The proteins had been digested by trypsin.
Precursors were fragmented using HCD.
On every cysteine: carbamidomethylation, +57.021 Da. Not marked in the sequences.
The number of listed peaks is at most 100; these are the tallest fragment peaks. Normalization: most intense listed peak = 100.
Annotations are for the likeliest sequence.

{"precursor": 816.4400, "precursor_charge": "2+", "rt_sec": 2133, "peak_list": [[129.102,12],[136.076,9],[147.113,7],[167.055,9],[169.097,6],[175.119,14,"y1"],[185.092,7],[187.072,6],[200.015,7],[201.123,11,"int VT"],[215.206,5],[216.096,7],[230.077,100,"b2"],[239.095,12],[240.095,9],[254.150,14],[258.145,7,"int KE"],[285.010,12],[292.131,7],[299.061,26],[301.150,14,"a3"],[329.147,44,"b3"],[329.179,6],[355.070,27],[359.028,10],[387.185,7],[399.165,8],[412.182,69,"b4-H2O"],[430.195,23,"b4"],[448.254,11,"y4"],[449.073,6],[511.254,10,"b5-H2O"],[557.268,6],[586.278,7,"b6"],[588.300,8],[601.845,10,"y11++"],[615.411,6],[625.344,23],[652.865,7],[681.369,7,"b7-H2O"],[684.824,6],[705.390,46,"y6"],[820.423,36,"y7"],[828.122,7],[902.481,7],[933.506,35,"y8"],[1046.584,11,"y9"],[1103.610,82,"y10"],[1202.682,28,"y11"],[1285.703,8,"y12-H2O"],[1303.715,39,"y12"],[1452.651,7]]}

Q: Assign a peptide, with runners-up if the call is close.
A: {"(carb)-DAVTVGLLDKETATR": 0.90}

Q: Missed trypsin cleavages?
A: 1 (after K10).